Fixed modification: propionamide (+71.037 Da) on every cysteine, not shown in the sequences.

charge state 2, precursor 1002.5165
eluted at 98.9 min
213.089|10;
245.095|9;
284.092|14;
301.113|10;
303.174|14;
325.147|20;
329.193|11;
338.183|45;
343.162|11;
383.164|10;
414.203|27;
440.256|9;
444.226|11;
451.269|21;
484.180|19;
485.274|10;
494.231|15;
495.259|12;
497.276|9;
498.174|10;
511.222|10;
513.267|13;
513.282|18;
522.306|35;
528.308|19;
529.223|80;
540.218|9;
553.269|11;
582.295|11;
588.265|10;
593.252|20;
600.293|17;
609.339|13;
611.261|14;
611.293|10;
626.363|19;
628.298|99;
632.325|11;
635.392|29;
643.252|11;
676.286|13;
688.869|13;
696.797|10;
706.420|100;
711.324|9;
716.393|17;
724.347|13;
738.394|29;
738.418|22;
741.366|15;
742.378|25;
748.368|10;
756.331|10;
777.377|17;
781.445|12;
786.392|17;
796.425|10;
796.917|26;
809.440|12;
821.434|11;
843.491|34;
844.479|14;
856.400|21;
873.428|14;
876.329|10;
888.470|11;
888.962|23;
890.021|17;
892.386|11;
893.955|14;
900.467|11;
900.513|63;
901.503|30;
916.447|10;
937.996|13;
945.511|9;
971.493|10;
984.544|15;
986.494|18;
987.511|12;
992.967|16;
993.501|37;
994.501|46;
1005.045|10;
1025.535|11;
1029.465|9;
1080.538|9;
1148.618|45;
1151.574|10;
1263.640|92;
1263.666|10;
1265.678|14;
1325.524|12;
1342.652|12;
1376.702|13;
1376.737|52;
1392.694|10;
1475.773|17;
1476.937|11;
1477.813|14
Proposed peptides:
* DLGQDVIDFTGHALALYR [secure, 99%]
PTMs: none
Formula: C90H138N24O28
Calculated mass: 2003.0112 Da
Intensity explained: 49%
Cleavages seen: 13 of 17
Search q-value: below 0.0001
Measured neutral mass: 2003.018 Da
Termini: one end was not made by the enzyme
Order taken from the database: D1-L2, G3-Q4, F9-T10, Y17-R18
Fragment annotation: GQD internal 301.113; y2 338.183; QDV internal 343.162; b4 414.203; y3 451.269; b5-H2O 511.222; y4 522.306; b5 529.223; b6-NH3 611.261; b6 628.298; y11(2+) 632.325; y5 635.392; y12(2+) 688.869; y6 706.420; b7-NH3 724.347; y13(2+) 738.394; b7 741.366; b15(2+) 777.377; y7 843.491; b8 856.400; y16(2+) 888.470; y8 900.513; y9-NH3 984.544; precursor-H2O(2+) 993.501; y10 1148.618; y11 1263.640; y12 1376.737; y13 1475.773

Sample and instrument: Sample species: Homo sapiens. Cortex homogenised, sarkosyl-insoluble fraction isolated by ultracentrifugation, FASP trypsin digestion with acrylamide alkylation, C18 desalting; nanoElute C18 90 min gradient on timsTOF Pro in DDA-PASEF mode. Recorded for this sample: material: cerebral cortex; clinical group: Alzheimer disease; extract: sarkosyl-insoluble fraction. The proteins were cleaved with trypsin. The data come from timsTOF Pro.